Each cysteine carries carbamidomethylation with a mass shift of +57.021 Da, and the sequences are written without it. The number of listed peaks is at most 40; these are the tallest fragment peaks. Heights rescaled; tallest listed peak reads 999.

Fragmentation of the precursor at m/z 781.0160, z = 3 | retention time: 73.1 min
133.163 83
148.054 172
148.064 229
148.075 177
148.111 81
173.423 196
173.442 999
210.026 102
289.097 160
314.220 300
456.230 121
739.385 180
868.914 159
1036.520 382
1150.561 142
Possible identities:
1) CQCGVPVCVMNPEAPHSSGVR, probability 0.90
Mods: only the fixed ones
Elemental formula: C94H153N31O31S4
Theoretical neutral mass: 2340.0232 Da
Intensity explained: 33%
Cleavages seen: 5 of 20
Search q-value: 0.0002
Source protein: Disintegrin and metalloproteinase domain-containing protein 2 (Adam2, Q60718)
Position in protein: 335-355
Protein's organism: Mus musculus
Observed mass: 2340.026 Da
Residues whose order the peaks leave open: C1-Q2, C3-V5, P6-M10, P12-A14, P15-R21
Assignments: y7 at 739.39 | y10 at 1036.52 | y11 at 1150.56 | y16 2+ at 868.91 | b2 at 289.10 | VPVC internal at 456.23

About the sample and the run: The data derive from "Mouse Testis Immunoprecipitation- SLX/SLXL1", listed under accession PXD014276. The sample material stems from Mus musculus. Conditions of this sample: material: testis lysate; treatment: SLX/SLXL1 antibody immunoprecipitation. Proteins were subjected to digestion with trypsin. Fragmentation type: HCD.